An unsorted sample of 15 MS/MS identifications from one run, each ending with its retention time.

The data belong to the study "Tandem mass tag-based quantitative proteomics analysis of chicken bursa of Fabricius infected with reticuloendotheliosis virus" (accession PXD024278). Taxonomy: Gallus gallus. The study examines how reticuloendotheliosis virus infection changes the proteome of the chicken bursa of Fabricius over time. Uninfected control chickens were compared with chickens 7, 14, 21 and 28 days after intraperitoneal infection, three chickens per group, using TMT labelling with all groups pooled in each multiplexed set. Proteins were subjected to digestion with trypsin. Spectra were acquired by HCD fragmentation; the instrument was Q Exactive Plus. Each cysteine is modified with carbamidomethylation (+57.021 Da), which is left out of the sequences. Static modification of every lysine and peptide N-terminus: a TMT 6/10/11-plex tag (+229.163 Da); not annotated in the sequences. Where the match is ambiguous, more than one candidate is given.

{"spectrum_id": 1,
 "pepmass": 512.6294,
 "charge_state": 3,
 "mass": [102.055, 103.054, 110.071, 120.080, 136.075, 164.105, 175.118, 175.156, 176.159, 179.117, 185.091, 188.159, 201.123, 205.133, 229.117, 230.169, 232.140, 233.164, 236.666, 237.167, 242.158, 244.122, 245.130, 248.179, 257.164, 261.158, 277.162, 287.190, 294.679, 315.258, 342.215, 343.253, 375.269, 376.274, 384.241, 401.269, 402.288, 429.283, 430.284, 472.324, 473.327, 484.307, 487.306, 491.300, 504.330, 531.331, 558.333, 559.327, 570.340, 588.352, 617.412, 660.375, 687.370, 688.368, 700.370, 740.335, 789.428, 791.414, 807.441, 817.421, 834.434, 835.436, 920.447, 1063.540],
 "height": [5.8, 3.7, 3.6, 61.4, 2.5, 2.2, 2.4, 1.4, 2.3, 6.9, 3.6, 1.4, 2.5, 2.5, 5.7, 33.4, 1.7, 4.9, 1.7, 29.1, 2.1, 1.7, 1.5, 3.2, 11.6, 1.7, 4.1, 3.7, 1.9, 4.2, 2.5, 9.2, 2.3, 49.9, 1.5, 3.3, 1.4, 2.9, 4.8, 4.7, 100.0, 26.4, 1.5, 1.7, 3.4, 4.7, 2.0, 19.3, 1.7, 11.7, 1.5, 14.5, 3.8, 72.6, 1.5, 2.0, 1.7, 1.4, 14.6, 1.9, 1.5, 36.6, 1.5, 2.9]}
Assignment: LSEEFIDPK
Match confidence: confident
Alternatives: -
What each peak is:
102.055 immonium E
120.080 immonium F
201.123 int ID-CO
229.117 int ID
230.169 whole tag
233.164 int FI-CO
237.167 y2^2+
261.158 int FI
294.679 y3^2+
315.258 a1
342.215 y4-H2O^2+
343.253 b1
376.274 y1
402.288 a2
430.284 b2
473.327 y2
531.331 a3
559.327 b3
570.340 y3-H2O
588.352 y3
660.375 a4
688.368 b4
807.441 a5
817.421 b5-H2O
835.436 b5
1063.540 b7
tR = 26.4 min

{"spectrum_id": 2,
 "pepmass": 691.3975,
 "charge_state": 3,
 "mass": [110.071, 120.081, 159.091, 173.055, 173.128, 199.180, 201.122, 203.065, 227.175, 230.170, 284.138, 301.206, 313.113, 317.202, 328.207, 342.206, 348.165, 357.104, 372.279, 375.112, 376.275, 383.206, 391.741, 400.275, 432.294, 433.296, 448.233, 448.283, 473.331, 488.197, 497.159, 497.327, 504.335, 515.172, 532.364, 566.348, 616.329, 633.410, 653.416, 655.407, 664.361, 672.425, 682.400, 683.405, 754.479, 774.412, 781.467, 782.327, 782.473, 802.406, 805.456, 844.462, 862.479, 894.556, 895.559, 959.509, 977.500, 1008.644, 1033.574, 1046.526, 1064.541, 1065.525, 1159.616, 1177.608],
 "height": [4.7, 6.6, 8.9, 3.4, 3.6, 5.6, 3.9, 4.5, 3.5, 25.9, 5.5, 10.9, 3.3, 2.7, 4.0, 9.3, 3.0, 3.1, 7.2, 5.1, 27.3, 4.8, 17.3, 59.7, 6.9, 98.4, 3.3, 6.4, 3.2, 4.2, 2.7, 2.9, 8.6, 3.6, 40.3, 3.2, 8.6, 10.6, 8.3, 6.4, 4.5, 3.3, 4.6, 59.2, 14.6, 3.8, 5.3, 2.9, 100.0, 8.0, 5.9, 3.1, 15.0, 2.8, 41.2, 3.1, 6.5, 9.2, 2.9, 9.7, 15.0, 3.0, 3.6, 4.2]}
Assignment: AVPWVILSDGDGTVGK
Match confidence: confident
Alternatives: -
What each peak is:
159.091 immonium W
173.055 int DG
173.128 int LS-CO
199.180 int IL-CO
201.122 int LS
203.065 int SD
227.175 int IL
230.170 whole tag
284.138 int PW
301.206 b1
372.279 a2
375.112 int SDGD
376.275 y1
383.206 int VPW
400.275 b2
433.296 y2
497.327 b3
532.364 y3
633.410 y4
655.407 a4
672.425 y5-H2O
683.405 b4
754.479 a5
782.473 b5
805.456 y6
844.462 y7-H2O
862.479 y7
895.559 b6
977.500 y8
1008.644 b7
1046.526 y9-H2O
1064.541 y9
1159.616 y10-H2O
tR = 33.0 min

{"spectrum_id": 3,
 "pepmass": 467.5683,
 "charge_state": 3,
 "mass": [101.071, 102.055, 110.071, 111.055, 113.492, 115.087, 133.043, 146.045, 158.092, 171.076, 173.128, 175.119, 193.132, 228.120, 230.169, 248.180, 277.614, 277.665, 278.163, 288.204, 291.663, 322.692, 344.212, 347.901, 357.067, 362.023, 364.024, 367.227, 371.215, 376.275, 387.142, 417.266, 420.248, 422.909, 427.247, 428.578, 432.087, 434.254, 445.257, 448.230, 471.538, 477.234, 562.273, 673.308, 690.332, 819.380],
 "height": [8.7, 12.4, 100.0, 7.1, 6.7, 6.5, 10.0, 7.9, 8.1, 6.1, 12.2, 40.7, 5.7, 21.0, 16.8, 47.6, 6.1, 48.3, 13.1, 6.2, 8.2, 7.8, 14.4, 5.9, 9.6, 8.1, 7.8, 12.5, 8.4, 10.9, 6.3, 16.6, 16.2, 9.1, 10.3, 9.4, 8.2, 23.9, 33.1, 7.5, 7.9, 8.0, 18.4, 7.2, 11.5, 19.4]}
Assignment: NTHEQNCLR
Match confidence: confident
Alternatives: -
What each peak is:
101.071 immonium Q
102.055 immonium E
110.071 immonium H
133.043 immonium C(cam)
158.092 y1-NH3
175.119 y1
230.169 whole tag
288.204 y2
291.663 b3^2+
344.212 b1
417.266 a2
427.247 b2-H2O
445.257 b2
448.230 y3
477.234 b6^2+
562.273 y4
673.308 y5-NH3
690.332 y5
819.380 y6
tR = 6.8 min

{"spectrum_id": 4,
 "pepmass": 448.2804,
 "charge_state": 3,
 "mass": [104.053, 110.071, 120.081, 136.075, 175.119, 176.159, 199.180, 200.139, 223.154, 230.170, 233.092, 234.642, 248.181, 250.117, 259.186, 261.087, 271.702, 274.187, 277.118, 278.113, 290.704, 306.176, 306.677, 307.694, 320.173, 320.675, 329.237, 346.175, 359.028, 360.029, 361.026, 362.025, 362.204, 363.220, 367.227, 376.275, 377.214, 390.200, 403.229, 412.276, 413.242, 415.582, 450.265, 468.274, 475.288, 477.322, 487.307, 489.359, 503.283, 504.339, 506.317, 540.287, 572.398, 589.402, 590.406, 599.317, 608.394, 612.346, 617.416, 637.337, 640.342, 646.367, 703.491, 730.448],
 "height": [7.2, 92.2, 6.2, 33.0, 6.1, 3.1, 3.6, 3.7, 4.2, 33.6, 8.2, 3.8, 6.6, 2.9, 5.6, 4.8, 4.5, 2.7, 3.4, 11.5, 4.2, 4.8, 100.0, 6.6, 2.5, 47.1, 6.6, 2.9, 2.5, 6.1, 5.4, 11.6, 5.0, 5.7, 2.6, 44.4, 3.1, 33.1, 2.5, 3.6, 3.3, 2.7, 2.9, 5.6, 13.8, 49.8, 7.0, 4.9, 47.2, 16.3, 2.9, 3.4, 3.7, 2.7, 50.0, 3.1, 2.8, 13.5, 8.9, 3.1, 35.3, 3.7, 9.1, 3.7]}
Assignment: CLHILTK
Match confidence: confident
Alternatives: -
What each peak is:
110.071 immonium H
230.170 whole tag
320.675 b3^2+
362.204 a1
376.275 y1
377.214 b4^2+
390.200 b1
475.288 a2
477.322 y2
503.283 b2
572.398 y3-H2O
590.406 y3
612.346 a3
640.342 b3
703.491 y4
tR = 20.1 min

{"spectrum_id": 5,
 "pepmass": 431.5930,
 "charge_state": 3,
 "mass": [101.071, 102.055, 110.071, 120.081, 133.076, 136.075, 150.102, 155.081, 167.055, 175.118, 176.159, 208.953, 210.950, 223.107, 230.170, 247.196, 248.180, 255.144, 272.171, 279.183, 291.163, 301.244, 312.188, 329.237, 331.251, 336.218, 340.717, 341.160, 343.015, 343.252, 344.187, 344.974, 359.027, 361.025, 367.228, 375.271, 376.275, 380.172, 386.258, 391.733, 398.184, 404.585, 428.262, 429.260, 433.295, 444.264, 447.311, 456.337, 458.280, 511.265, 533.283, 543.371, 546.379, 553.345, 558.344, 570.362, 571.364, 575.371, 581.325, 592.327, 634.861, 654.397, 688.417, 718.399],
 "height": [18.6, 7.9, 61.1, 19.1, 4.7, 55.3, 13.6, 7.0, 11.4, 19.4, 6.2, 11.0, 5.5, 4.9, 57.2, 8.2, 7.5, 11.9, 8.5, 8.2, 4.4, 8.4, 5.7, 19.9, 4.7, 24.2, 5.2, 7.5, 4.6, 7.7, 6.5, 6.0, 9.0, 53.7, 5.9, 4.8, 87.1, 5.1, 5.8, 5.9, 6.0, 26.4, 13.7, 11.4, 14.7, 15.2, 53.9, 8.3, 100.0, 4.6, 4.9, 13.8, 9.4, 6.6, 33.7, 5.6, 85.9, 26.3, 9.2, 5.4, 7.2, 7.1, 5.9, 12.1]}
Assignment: VELM[Oxidation]QAK
Match confidence: confident
Alternatives: -
What each peak is:
101.071 immonium Q
102.055 immonium E
230.170 whole tag
301.244 a1
329.237 b1
376.275 y1
447.311 y2
458.280 b2
543.371 a3
558.344 y3-NH3
571.364 b3
575.371 y3
654.397 b4-CH4SO
718.399 b4
tR = 17.0 min

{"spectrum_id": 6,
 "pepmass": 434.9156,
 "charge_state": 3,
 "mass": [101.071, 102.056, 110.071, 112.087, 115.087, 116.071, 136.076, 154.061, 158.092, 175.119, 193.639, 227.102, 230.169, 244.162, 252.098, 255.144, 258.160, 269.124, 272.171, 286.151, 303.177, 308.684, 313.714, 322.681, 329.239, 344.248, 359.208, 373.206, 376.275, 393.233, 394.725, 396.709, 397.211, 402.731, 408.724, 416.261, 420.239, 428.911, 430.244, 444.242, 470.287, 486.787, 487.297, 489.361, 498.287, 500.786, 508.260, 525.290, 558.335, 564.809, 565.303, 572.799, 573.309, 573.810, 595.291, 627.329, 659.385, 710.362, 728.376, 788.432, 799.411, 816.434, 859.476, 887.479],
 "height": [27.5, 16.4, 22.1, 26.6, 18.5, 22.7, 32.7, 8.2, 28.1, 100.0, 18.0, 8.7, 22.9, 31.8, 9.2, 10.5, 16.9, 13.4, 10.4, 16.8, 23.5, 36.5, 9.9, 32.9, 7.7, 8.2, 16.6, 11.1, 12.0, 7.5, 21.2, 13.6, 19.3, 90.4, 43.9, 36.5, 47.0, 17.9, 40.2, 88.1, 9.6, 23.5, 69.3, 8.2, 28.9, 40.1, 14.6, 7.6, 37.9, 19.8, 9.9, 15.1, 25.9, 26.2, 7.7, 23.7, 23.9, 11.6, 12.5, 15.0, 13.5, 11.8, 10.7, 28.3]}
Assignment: REETAALQR
Match confidence: confident
Alternatives: -
What each peak is:
101.071 immonium Q
102.056 immonium E
112.087 immonium R-NH3
158.092 y1-NH3
175.119 y1
193.639 b1^2+
230.169 whole tag
258.160 b2^2+
286.151 y2-NH3
303.177 y2
322.681 b3^2+
373.206 b4^2+
408.724 b5^2+
416.261 y3
428.911 precursor-H2O^3+
444.242 b6^2+
487.297 y4
498.287 b2-NH3
500.786 b7^2+
558.335 y5
564.809 b8^2+
627.329 b3-NH3
659.385 y6
728.376 b4-NH3
788.432 y7
799.411 b5-NH3
816.434 b5
887.479 b6
tR = 8.4 min

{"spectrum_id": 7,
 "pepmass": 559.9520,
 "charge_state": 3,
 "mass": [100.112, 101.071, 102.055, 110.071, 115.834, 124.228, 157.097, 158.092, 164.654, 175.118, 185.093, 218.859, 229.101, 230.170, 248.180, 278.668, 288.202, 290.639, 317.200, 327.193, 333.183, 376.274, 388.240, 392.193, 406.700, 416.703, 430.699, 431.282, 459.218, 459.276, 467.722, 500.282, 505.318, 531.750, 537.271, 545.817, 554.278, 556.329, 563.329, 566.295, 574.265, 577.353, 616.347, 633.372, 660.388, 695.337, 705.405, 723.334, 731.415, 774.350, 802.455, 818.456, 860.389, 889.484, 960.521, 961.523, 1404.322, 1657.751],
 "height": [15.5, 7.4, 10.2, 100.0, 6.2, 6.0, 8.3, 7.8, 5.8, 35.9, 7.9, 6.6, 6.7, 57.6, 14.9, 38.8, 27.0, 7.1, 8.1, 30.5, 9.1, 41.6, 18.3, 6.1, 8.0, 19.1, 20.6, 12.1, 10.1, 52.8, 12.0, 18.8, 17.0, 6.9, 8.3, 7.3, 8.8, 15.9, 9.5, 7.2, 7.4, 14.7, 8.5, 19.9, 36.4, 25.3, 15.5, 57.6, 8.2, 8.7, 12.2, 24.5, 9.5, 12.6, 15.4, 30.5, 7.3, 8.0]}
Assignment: FCGEHGQQEK
Match confidence: confident
Alternatives: -
What each peak is:
101.071 immonium Q
102.055 immonium E
110.071 immonium H
230.170 whole tag
376.274 y1
430.699 b5^2+
505.318 y2
537.271 b2
554.278 precursor-NH3^3+
566.295 a3
616.347 y3-NH3
633.372 y3
695.337 a4
723.334 b4
818.456 y5
860.389 b5
tR = 10.6 min

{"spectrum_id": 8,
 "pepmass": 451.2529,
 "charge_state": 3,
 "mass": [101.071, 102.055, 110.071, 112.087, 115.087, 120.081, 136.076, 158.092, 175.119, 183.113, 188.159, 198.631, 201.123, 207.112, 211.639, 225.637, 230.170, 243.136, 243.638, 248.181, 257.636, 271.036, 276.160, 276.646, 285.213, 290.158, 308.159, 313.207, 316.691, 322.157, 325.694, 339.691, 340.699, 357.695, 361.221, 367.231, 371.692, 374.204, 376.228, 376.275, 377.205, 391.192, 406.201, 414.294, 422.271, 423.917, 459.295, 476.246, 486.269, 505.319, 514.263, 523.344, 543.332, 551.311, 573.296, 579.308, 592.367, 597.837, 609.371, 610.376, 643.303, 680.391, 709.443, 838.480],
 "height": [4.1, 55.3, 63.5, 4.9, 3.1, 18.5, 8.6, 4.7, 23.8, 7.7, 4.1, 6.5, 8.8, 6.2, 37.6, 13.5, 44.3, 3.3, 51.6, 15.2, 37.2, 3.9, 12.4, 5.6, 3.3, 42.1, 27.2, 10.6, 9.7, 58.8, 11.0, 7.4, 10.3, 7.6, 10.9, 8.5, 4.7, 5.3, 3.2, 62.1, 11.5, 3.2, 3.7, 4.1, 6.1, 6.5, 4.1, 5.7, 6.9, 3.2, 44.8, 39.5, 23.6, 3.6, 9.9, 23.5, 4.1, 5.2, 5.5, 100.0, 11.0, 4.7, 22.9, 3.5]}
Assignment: M[Oxidation]HEVSFK
Match confidence: confident
Alternatives: -
What each peak is:
102.055 immonium E
110.071 immonium H
120.081 immonium F
230.170 whole tag
257.636 b2^2+
322.157 b3^2+
371.692 b4^2+
376.275 y1
377.205 b1
406.201 b5-H2O^2+
486.269 a2
514.263 b2
523.344 y2
579.308 b3-CH4SO
592.367 y3-H2O
610.376 y3
643.303 b3
709.443 y4
838.480 y5
tR = 13.4 min

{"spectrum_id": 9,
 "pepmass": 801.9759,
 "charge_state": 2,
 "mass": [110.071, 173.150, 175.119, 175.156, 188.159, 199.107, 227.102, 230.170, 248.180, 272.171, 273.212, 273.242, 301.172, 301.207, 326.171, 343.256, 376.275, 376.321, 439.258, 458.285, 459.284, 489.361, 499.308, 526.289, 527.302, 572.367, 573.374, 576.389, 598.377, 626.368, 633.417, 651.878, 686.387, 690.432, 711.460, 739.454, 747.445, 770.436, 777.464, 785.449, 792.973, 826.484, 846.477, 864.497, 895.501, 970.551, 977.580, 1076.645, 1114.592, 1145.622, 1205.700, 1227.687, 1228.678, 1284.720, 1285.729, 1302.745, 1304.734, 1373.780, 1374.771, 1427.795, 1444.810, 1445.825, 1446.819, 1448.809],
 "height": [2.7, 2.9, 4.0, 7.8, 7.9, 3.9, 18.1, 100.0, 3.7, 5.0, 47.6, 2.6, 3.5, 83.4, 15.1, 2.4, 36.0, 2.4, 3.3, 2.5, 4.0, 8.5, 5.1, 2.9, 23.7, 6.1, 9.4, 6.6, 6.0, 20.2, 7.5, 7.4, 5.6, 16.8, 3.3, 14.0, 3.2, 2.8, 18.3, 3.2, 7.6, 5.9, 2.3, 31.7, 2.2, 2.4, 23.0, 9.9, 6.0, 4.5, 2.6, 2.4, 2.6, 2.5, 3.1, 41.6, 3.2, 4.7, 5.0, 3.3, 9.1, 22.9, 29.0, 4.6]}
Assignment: APEVLSSGGSLK
Match confidence: confident
Alternatives: -
What each peak is:
199.107 int PE-CO
227.102 int PE
230.170 whole tag
273.212 a1
301.207 b1
326.171 int PEV
376.275 y1
439.258 int PEVL
489.361 y2
499.308 a3
526.289 int PEVLS
527.302 b3
576.389 y3
598.377 a4
626.368 b4
633.417 y4
651.878 y11^2+
690.432 y5
711.460 a5
739.454 b5
777.464 y6
792.973 precursor-H2O^2+
826.484 b6
846.477 y7-H2O
864.497 y7
895.501 b7-H2O
970.551 b8
977.580 y8
1076.645 y9
1114.592 b10
1205.700 y10
1227.687 b11
1284.720 y11-H2O
1285.729 y11-NH3
1302.745 y11
tR = 22.2 min

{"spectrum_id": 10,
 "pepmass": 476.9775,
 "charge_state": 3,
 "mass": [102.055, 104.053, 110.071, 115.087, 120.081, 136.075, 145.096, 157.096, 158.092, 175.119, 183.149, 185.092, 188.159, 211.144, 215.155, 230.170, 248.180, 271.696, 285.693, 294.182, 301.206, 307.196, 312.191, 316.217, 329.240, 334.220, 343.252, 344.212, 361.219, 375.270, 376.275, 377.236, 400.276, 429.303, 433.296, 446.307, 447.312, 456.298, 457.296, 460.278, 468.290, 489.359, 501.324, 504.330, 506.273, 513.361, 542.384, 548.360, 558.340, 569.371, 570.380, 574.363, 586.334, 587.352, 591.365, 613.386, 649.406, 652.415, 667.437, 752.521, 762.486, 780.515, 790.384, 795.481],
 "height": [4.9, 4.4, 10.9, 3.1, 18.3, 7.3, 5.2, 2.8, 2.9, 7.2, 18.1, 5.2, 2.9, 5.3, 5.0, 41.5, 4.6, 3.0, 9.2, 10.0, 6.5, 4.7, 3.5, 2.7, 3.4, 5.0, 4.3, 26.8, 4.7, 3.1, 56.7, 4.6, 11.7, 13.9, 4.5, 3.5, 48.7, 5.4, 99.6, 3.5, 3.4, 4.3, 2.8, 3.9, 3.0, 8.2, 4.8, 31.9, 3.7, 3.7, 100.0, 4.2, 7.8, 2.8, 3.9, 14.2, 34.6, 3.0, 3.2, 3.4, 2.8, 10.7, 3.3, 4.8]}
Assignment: NILPITTAK
Match confidence: confident
Alternatives: -
What each peak is:
183.149 int LP-CO
211.144 int LP
230.170 whole tag
294.182 int PIT-H2O
312.191 int PIT
316.217 a1
344.212 b1
376.275 y1
429.303 a2
447.312 y2
457.296 b2
542.384 a3
548.360 y3
570.380 b3
649.406 y4
667.437 b4
752.521 a5
762.486 y5
780.515 b5
tR = 26.8 min

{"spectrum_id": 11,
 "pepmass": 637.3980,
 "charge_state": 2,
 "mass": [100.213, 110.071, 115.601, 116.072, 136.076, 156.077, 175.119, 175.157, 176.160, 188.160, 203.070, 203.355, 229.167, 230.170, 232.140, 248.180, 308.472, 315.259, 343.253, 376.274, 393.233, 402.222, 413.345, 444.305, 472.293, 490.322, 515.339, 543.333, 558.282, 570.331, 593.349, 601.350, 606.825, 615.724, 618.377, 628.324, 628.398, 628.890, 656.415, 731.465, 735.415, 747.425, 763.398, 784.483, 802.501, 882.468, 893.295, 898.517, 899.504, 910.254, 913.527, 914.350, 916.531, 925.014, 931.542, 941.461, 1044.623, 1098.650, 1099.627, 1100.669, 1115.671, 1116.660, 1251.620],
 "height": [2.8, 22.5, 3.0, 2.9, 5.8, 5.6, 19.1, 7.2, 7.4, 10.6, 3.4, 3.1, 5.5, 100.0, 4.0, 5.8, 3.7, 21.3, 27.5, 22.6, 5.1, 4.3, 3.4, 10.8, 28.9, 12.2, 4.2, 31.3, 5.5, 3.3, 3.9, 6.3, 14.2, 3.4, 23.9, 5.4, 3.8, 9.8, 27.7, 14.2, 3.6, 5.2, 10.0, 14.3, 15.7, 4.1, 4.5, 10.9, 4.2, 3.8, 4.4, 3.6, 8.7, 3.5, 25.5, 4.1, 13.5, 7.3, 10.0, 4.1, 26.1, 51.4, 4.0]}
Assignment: LEAIQNK
Match confidence: confident
Alternatives: -
What each peak is:
230.170 whole tag
315.259 a1
343.253 b1
376.274 y1
393.233 y5-NH3^2+
444.305 a2
472.293 b2
490.322 y2
515.339 a3
543.333 b3
601.350 y3-NH3
618.377 y3
628.398 precursor-H2O^2+
628.890 precursor-NH3^2+
656.415 b4
731.465 y4
784.483 b5
802.501 y5
898.517 b6
913.527 y6-H2O
931.542 y6
tR = 19.1 min

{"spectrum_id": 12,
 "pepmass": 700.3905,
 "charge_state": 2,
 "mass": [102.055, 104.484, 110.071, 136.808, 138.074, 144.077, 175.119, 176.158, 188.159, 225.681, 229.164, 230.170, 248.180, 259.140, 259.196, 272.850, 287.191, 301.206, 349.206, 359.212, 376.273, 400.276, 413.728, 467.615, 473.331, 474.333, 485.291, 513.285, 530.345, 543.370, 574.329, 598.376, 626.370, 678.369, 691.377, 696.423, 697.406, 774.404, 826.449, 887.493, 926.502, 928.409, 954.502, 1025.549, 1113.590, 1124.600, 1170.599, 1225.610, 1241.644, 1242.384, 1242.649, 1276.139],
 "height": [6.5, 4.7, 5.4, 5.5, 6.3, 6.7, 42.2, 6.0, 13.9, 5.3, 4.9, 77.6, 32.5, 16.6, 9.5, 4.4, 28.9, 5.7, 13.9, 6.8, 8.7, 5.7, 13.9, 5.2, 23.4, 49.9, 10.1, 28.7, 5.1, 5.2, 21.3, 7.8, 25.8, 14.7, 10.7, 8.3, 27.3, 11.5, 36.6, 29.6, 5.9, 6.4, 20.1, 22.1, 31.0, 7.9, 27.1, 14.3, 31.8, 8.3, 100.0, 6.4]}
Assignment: GPELAEQAVTR
Match confidence: confident
Alternatives: -
What each peak is:
102.055 immonium E
175.119 y1
230.170 whole tag
259.140 y2-NH3
259.196 a1
287.191 b1
485.291 a3
513.285 b3
574.329 y5
598.376 a4
626.370 b4
691.377 precursor-H2O^2+
697.406 b5
774.404 y7
826.449 b6
887.493 y8
954.502 b7
1025.549 b8
1113.590 y10
tR = 16.8 min

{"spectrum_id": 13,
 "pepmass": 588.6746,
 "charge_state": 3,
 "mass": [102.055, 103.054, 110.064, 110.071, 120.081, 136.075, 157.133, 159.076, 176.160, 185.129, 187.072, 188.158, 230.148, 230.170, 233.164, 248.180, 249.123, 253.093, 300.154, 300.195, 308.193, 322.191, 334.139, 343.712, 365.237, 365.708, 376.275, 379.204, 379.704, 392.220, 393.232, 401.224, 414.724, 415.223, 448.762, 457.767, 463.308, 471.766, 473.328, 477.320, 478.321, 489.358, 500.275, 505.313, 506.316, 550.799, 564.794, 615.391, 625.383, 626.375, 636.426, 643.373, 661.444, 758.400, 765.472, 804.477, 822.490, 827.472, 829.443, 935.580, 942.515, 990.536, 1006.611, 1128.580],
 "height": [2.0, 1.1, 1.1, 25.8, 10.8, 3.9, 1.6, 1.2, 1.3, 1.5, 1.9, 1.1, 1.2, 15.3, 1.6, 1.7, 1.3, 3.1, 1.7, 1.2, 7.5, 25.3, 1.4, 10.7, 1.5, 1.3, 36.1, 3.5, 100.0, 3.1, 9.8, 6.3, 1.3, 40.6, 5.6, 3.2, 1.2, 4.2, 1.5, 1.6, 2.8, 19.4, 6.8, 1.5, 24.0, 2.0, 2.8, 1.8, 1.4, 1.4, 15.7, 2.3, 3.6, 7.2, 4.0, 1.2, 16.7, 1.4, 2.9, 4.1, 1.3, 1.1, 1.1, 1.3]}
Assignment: YLHDALGEFIK
Match confidence: confident
Alternatives: -
What each peak is:
102.055 immonium E
110.071 immonium H
120.081 immonium F
136.075 immonium Y
157.133 int AL-CO
159.076 int DA-CO
185.129 int AL
187.072 int DA
230.170 whole tag
253.093 int HD
300.154 int DAL
322.191 b3^2+
334.139 int GEF
365.237 a1
376.275 y1
379.704 b4^2+
393.232 b1
415.223 b5^2+
471.766 b6^2+
478.321 a2
489.358 y2
500.275 b7^2+
506.316 b2
564.794 b8^2+
636.426 y3
643.373 b3
758.400 b4
765.472 y4
804.477 y5-H2O
822.490 y5
829.443 b5
935.580 y6
942.515 b6
1006.611 y7
1128.580 b8
tR = 28.3 min

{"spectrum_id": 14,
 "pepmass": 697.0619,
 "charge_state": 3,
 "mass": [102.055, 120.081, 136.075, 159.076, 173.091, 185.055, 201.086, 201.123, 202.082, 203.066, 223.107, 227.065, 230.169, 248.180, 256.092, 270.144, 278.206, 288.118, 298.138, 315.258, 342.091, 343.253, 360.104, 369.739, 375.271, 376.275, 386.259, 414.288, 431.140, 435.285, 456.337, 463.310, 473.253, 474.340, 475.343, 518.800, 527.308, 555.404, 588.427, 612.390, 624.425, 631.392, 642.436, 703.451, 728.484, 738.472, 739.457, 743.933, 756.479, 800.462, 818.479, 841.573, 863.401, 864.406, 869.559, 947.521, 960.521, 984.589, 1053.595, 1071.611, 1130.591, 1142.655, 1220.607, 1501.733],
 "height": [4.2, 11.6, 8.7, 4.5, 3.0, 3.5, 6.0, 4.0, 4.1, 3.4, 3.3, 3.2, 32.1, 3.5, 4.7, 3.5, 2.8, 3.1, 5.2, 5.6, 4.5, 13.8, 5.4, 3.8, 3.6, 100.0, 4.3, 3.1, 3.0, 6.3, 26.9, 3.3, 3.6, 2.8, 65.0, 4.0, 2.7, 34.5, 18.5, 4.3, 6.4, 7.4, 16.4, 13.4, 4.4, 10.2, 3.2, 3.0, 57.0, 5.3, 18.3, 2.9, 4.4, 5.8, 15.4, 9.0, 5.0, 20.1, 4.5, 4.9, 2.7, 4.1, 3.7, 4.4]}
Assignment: ILVSNIDSAEDDLVK
Match confidence: confident
Alternatives: -
What each peak is:
102.055 immonium E
159.076 int SA
173.091 int AE-CO
185.055 int DS-H2O
201.086 int AE
202.082 int SN
203.066 int DS
230.169 whole tag
288.118 int SAE
315.258 a1
342.091 int EDD-H2O
343.253 b1
360.104 int EDD
376.275 y1
431.140 int AEDD
456.337 b2
475.343 y2
555.404 b3
588.427 y3
624.425 b4-H2O
642.436 b4
703.451 y4
728.484 a5
738.472 b5-H2O
739.457 b5-NH3
756.479 b5
800.462 y5-H2O
818.479 y5
841.573 a6
869.559 b6
947.521 y6
984.589 b7
1071.611 b8
1142.655 b9
1220.607 y9
tR = 30.2 min

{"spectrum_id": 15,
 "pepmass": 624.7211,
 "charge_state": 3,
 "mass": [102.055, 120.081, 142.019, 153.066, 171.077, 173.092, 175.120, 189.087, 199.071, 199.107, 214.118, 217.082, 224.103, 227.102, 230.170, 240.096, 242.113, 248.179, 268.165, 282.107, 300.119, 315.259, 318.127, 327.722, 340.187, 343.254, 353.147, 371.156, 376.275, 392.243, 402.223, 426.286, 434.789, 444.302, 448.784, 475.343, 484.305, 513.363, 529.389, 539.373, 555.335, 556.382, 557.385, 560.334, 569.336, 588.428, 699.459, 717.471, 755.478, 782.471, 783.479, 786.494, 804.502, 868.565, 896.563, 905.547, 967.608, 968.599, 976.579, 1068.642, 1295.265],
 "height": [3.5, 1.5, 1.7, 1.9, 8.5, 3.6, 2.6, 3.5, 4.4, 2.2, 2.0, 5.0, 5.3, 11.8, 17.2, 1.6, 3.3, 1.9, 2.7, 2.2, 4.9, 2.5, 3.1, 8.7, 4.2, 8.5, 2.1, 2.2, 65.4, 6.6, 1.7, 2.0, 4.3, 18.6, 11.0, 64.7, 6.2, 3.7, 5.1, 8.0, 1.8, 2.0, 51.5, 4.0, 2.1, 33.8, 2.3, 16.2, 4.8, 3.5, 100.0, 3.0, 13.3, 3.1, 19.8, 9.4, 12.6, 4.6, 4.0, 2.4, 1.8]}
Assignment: ITIPEIATSELVK
Match confidence: confident
Alternatives: -
What each peak is:
102.055 immonium E
171.077 int TS-H2O
173.092 int AT
189.087 int TS
199.071 int SE-H2O
199.107 int PE-CO
217.082 int SE
227.102 int PE
230.170 whole tag
300.119 int TSE-H2O
315.259 a1
318.127 int TSE
340.187 int IPE
343.254 b1
376.275 y1
426.286 b2-H2O
444.302 b2
475.343 y2
529.389 a3
539.373 b3-H2O
557.385 b3
588.428 y3
699.459 y4-H2O
717.471 y4
783.479 b5
786.494 y5-H2O
804.502 y5
868.565 a6
896.563 b6
905.547 y6
967.608 b7
976.579 y7
1068.642 b8
tR = 32.9 min